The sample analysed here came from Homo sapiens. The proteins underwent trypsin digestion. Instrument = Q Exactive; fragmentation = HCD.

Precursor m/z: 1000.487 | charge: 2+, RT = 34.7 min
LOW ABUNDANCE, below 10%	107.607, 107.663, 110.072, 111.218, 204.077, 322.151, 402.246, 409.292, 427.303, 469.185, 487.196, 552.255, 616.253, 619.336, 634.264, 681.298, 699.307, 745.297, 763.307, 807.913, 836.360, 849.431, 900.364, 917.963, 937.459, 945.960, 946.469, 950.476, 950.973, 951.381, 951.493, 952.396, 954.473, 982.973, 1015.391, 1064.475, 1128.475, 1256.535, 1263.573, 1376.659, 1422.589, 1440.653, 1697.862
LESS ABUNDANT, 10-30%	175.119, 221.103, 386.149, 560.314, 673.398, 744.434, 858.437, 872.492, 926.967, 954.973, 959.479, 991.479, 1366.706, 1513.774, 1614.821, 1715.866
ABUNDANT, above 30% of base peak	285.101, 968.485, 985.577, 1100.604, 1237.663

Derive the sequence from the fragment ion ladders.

With m/z 1000.487 and charge 2+, the precursor has a neutral mass of 1998.959 Da.

Reading from the C-terminal end, the y series starts at water plus a proton (19.018):
y1 175.119: +156.101 = R
y3 402.246: +227.127 = tentatively A + R, or L/I + N, or Q + V, order unknown
y5 560.314: +158.068 = tentatively A + S, or G + T, order unknown
y6 673.398: +113.084 = L/I
y7 744.434: +71.036 = A
y8 872.492: +128.058 = Q
y9 985.577: +113.085 = L/I
y10 1100.604: +115.027 = D
y11 1237.663: +137.059 = H
y12 1366.706: +129.043 = E
y13 1513.774: +147.068 = F
y14 1614.821: +101.047 = T
y15 1715.866: +101.045 = T
Beyond the last y ion, up to the whole peptide (MH+): 284.10 = tentatively H + M(+15.99), order unknown

b series read N-terminus first; origin at a proton (1.007):
b2 285.101: +284.094 = tentatively H + M(+15.99), order unknown
b3 386.149: +101.048 = T
b4 487.196: +101.047 = T
b5 634.264: +147.068 = F
b6 763.307: +129.043 = E
b7 900.364: +137.057 = H
b8 1015.391: +115.027 = D
b9 1128.475: +113.084 = L/I
b10 1256.535: +128.060 = Q
b12 1440.653: +184.118 = tentatively A + L/I, order unknown

Reading, N- to C-terminus: [284.094]TTFEHDLQAL[158.068][227.127]R (unresolved stretches are given as masses). I and L are not distinguished.

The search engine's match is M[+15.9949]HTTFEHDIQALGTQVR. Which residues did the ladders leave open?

Gap 284.094 -> M[+15.9949]H (284.094)
Gap 158.068 -> GT (158.069)
Gap 227.127 -> QV (227.127)
Whole peptide: calculated 1998.958 Da, measured 1998.959.

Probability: 99%
Matched peaks: 175.119 -> y1 +R | 402.246 -> y3 +QV | 560.314 -> y5 +GT | 673.398 -> y6 +L | 744.434 -> y7 +A | 872.492 -> y8 +Q | 985.577 -> y9 +I | 1100.604 -> y10 +D | 1237.663 -> y11 +H | 619.336 -> y11++ | 1366.706 -> y12 +E | 1513.774 -> y13 +F | 1614.821 -> y14 +T | 807.913 -> y14++ | 1715.866 -> y15 +T | 858.437 -> y15++ | 926.967 -> y16++ +H | 285.101 -> b2 +M[+15.9949]H | 386.149 -> b3 +T | 487.196 -> b4 +T | 634.264 -> b5 +F | 763.307 -> b6 +E | 900.364 -> b7 +H | 1015.391 -> b8 +D | 1128.475 -> b9 +I | 1256.535 -> b10 +Q | 1440.653 -> b12 +AL | 1697.862 -> y15-H2O | 849.431 -> y15-H2O++ | 917.963 -> y16-H2O++ | 221.103 -> b2-CH4SO | 322.151 -> b3-CH4SO | 469.185 -> b4-H2O | 616.253 -> b5-H2O | 699.307 -> b6-CH4SO | 745.297 -> b6-H2O | 1064.475 -> b9-CH4SO | 1263.573 -> b11-CH4SO | 1376.659 -> b12-CH4SO | 968.485 -> p-CH4SO++ | 991.479 -> p-H2O++ | 110.072 -> immonium H